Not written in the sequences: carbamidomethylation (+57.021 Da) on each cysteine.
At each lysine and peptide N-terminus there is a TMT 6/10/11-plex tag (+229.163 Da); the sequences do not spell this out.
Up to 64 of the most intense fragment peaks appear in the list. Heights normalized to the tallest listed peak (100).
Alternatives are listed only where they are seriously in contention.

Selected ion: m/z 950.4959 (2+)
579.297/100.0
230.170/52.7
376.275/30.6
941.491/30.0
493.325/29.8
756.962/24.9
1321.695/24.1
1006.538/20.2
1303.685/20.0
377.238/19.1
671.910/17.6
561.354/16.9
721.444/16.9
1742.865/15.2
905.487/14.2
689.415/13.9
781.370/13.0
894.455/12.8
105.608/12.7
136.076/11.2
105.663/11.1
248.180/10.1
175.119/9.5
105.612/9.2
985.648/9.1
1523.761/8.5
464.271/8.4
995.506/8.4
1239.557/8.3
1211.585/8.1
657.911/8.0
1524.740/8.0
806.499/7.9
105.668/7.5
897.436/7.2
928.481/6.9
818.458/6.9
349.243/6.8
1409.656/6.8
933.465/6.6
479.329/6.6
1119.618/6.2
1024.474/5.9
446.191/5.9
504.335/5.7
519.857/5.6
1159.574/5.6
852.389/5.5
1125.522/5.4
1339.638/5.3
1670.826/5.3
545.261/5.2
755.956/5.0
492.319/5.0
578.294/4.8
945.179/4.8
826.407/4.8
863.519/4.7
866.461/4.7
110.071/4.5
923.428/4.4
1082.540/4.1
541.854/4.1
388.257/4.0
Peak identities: 376.28: y(1) +K; 504.34: y(2) +Q; 561.35: y(3) +G; 689.42: y(4) +Q; 818.46: y(5) +E; 905.49: y(6) +S; 1006.54: y(7) +T; 1119.62: y(8) +I; 1321.70: y(9) +W[+15.9949]; 1523.76: y(11) +SD; 377.24: b(1) +F; 464.27: b(2) +S; 579.30: b(3) +D; 781.37: b(4) +W[+15.9949]; 894.46: b(5) +I; 995.51: b(6) +T; 1082.54: b(7) +S; 1211.59: b(8) +E; 1339.64: b(9) +Q; 1303.69: y(9)-18; 349.24: a(1); 866.46: a(5); 941.49: prec-18^2+; 446.19: int(TSEQ); 230.17: tag ion
Proposed peptide: FSDW[+15.9949]ITSEQGQK
Probability correct: 90%
Molecular formula: C79[13C]8H132N18[15N]2O27; Share of listed intensity explained: 57%; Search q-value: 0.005; From protein: Tungsten ABC transporter substrate-binding protein (DQK91_04890, A0A6P1ZKL6); Precursor neutral mass: 1898.977 Da; Order taken from the database: none

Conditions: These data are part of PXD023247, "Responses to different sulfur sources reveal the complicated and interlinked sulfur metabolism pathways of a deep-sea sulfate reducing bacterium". Source species: Oceanidesulfovibrio marinus. Cleavage enzyme: trypsin. Instrument and fragmentation method: Q Exactive Plus, HCD.